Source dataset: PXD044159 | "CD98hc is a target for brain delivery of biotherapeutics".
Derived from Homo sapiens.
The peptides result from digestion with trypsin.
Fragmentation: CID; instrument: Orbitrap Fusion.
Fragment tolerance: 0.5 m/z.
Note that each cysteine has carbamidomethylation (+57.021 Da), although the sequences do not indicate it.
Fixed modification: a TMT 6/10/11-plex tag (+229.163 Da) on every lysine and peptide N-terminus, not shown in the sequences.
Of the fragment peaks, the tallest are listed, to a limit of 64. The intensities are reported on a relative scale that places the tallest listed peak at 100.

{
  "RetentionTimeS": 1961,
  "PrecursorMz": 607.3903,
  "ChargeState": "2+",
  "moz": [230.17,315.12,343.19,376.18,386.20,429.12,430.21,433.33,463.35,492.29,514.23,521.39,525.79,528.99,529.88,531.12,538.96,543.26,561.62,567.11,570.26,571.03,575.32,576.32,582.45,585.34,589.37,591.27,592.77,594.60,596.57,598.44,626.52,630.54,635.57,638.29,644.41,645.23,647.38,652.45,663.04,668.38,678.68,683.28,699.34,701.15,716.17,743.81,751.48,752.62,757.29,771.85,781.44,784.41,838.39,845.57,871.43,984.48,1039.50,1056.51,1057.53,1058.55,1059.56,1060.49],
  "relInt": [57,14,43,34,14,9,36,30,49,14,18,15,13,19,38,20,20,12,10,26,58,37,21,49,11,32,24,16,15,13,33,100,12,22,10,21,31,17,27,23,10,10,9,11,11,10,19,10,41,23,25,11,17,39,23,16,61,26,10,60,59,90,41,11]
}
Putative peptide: LSTIHGK
Confidence: weak, 55%
Lower-ranked matches: LSHAISK - very weak, 30%
Another sequence also explains some of the peaks.
Precursor neutral mass: 1212.766 Da
Fragment annotation (first sequence): y1 = 376.18, y2 = 433.33, y3 = 570.26, y4 = 683.28, y5 = 784.41, y6 = 871.43, b1 = 343.19, b2 = 430.21, b4 = 644.41, b5 = 781.44, b6 = 838.39, a1 = 315.12, precursor-18^2 = 598.44